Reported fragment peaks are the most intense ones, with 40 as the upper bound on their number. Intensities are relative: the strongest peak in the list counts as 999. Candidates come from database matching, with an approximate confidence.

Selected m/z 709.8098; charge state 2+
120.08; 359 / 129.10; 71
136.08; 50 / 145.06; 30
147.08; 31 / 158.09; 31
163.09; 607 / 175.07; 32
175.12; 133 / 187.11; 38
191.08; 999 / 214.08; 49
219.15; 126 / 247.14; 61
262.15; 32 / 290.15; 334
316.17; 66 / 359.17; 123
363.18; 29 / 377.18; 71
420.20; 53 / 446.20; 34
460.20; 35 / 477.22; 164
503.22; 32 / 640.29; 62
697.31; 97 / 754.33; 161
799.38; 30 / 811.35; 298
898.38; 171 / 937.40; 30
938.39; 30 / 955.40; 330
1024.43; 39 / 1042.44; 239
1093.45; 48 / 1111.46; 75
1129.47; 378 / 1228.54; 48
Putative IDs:
* [Carbamyl]-FVSSGSGGGYGGGMR [very strong, 99%]
Formula: C58H87N19O21S
Cleavages seen: 13 of 14
From protein: Keratin, type I cytoskeletal 15 (KRT15, P19012)
Location: 51-65
Organism: Homo sapiens
Observed mass: 1417.605 Da
Stretches of unproven order: G13-M14
Fragment assignments: 120.08 imm. F, 136.08 imm. Y, 145.06 int. SG, 147.08 int. SS-CO, 158.09 y1-NH3+, 163.09 a1+, 175.07 int. SS, 175.12 y1+, 187.11 int. VS, 191.08 b1+, 262.15 a2+, 290.15 b2+, 359.17 b3-H2O+, 363.18 y3+, 377.18 b3+, 420.20 y4+, 446.20 b4-H2O+, 460.20 y5-NH3+, 477.22 y5+, 503.22 b5-H2O+, 640.29 y6+, 697.31 y7+, 754.33 y8+, 811.35 y9+, 898.38 y10+, 937.40 y11-H2O+, 955.40 y11+, 1024.43 y12-H2O+, 1042.44 y12+, 1111.46 y13-H2O+, 1129.47 y13+, 1228.54 y14+

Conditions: Sample source (organism): Homo sapiens. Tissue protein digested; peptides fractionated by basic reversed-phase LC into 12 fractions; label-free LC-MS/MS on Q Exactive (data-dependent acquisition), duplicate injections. Recorded for this sample: material: lung tissue; clinical group: lung squamous cell carcinoma tumor; method: label-free LC-MS/MS, Q Exactive, basic reversed-phase fractionation; fraction: bRPLC fraction 01. Peptides were produced with trypsin as the protease. Fragmented using HCD.